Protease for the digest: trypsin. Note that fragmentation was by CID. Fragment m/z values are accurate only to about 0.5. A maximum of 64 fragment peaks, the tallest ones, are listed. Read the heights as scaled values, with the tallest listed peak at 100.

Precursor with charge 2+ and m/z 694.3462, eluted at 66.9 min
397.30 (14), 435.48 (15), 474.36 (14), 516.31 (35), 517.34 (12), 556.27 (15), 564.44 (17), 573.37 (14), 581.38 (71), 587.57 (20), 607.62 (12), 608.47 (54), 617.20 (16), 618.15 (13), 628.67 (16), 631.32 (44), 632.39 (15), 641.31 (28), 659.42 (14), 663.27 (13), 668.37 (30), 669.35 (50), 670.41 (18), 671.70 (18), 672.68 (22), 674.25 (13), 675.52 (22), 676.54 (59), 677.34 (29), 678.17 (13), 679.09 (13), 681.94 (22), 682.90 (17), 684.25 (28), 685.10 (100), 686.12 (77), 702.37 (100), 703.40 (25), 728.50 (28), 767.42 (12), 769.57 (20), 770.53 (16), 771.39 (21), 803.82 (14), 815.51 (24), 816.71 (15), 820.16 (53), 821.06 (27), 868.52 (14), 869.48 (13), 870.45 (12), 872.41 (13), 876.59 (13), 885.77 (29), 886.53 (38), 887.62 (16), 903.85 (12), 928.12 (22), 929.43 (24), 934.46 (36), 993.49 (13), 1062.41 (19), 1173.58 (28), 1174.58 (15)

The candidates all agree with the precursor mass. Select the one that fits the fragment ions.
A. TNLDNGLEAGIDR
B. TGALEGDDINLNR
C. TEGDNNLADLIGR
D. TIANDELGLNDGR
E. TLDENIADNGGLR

E, namely TLDENIADNGGLR. Matched ions (b and y): 2 for A, 2 for B, 4 for C, 3 for D and 10 for E.

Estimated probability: 0.99
Matched peaks: 516.31: y_5, 631.32: y_6, 702.37: y_7, 815.51: y_8, 929.43: y_9, 1173.58: y_11, 573.37: b_5, 872.41: b_8, 556.27: b_5-NH3, 668.37: b_6-H2O, 669.35: b_6-NH3, 685.10: precursor-H2O²⁺, 517.34: y_5 13C, 632.39: y_6 13C, 670.41: b_6-NH3 13C, 703.40: y_7 13C, 816.71: y_8 13C, 1174.58: y_11 13C